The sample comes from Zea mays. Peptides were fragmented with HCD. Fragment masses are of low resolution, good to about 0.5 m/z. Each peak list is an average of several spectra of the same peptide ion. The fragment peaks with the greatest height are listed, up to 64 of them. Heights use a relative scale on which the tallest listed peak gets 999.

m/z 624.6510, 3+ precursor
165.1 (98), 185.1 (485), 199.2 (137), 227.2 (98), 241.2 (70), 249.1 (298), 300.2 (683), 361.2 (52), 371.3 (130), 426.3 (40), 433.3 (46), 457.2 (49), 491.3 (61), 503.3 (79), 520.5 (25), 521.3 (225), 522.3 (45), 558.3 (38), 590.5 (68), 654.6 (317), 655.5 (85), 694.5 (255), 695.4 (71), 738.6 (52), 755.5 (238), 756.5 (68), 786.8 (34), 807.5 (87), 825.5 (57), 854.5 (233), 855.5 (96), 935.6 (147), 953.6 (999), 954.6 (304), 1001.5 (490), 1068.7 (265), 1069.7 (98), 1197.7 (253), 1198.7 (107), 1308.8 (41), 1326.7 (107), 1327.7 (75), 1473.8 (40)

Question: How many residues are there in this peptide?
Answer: Its length is 17 residues.

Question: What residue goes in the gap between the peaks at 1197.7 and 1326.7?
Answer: The distance between the peaks is 129.0, which fits the residue mass of glutamate (E), 129.0.

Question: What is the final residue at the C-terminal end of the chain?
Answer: That is lysine (K).

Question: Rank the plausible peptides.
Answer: ALDVFEEDPTTSGILHK
ID confidence: near certain, 99%

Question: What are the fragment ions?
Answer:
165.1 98 ?
185.1 485 b(2)
199.2 137 y(3)++
227.2 98 ?
241.2 70 ?
249.1 298 ?
300.2 683 b(3)
361.2 52 ?
371.3 130 a(4)
426.3 40 ?
433.3 46 ?
457.2 49 ?
491.3 61 ?
503.3 79 ?
520.5 25 ?
521.3 225 ?
522.3 45 ?
558.3 38 ?
590.5 68 y(11)-H2O++
654.6 317 y(6)
655.5 85 y(6) isotope
694.5 255 ?
695.4 71 ?
738.6 52 ?
755.5 238 y(7)
756.5 68 y(7) isotope
786.8 34 ?
807.5 87 ?
825.5 57 ?
854.5 233 b(16)-H2O++
855.5 96 ?
935.6 147 y(9)-H2O
953.6 999 y(9)
954.6 304 y(9) isotope
1001.5 490 ?
1068.7 265 y(10)
1069.7 98 y(10) isotope
1197.7 253 y(11)
1198.7 107 y(11) isotope
1308.8 41 y(12)-H2O
1326.7 107 y(12)
1327.7 75 y(12) isotope
1473.8 40 y(13)

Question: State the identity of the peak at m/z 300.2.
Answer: The m/z 300.2 peak is b(3), meaning the first 3 residues (ALD), charge 1+.